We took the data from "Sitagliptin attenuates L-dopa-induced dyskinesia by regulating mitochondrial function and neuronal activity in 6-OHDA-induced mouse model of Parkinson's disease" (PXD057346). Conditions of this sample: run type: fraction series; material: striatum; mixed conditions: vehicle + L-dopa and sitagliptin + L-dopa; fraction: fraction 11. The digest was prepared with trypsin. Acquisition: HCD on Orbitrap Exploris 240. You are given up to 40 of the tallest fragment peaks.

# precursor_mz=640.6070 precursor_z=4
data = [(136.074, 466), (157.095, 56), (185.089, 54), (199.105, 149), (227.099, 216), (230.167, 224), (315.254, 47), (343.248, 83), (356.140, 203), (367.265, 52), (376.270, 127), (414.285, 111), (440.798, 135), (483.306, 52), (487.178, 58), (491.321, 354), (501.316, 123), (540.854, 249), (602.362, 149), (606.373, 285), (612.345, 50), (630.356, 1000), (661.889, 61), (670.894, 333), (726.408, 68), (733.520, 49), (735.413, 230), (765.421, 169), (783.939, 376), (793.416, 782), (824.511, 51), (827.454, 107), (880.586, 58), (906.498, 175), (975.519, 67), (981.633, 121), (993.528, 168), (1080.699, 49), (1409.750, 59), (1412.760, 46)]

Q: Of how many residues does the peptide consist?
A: Residues: 16.

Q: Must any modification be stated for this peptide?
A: Yes - a TMT 6/10/11-plex tag on the N-terminus, a TMT 6/10/11-plex tag on K15 and a TMT 6/10/11-plex tag on K16.

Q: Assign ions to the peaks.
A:
376.27	y1
733.52	y2
367.27	y2^2
880.59	y3
440.80	y3^2
981.63	y4
491.32	y4^2
1080.70	y5
540.85	y5^2
606.37	y6^2
670.89	y7^2
735.41	y8^2
783.94	y9^2
827.45	y10^2
343.25	b1
414.29	b2
501.32	b3
630.36	b4
793.42	b5
906.50	b6
993.53	b7
661.89	y7-H2O^2
726.41	y8-H2O^2
483.31	b3-H2O
612.35	b4-H2O
975.52	b7-H2O
315.25	a1
602.36	a4
765.42	a5
157.10	int. SP-CO
185.09	int. SP
199.11	int. PE-CO
227.10	int. PE
356.14	int. PEE
487.18	int. PEEM
136.07	imm. Y
230.17	intact tag

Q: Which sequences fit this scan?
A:
- [TMT6plex]-LASEYLSPEEMVTFK[TMT6plex]K[TMT6plex] (confidence 99%)

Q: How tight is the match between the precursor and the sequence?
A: Compared with the calculated m/z (640.6141), the error amounts to -11.1 ppm.

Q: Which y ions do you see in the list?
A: y1, y2, y3, y4, y5, y6, y7, y8, y9 and y10.